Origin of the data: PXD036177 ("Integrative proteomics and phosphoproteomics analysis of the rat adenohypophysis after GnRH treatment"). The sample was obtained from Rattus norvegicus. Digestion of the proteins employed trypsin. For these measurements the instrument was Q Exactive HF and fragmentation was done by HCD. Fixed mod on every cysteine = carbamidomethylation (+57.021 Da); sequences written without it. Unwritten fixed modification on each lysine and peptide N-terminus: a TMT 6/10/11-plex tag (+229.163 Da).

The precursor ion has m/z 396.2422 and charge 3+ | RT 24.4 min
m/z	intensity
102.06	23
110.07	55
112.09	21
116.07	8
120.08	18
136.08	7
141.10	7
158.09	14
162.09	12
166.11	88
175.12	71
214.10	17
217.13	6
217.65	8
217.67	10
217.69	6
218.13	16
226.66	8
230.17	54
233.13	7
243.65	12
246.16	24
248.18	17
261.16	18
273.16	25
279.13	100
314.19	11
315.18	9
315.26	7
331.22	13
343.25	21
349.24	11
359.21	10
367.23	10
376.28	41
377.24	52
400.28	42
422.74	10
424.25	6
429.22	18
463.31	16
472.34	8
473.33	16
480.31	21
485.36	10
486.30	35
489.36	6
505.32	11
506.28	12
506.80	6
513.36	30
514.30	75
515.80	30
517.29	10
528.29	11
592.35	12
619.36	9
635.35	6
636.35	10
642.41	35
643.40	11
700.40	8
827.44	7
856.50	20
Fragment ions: [(102.06, "Imm-E"), (112.09, "Imm-R-NH3"), (158.09, "y_1-NH3"), (166.11, "y_2²⁺"), (175.12, "y_1"), (230.17, "tag ion"), (273.16, "y_4²⁺"), (314.19, "y_2-NH3"), (315.26, "a_1"), (331.22, "y_2"), (343.25, "b_1"), (400.28, "b_2"), (422.74, "y_7²⁺"), (429.22, "y_3-NH3"), (485.36, "a_3"), (506.80, "b_7²⁺"), (513.36, "b_3"), (528.29, "y_4-NH3"), (642.41, "b_4"), (827.44, "y_7-NH3"), (856.50, "b_6")]
Leading candidate: IGLEVDRR - almost certain, 99%
PTMs: only the fixed ones; Elemental formula: C48[13C]4H92N15[15N]O15; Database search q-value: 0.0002; Protein match: YTH domain-containing protein 1 (Ythdc1, Q9QY02); Position in protein: 155-162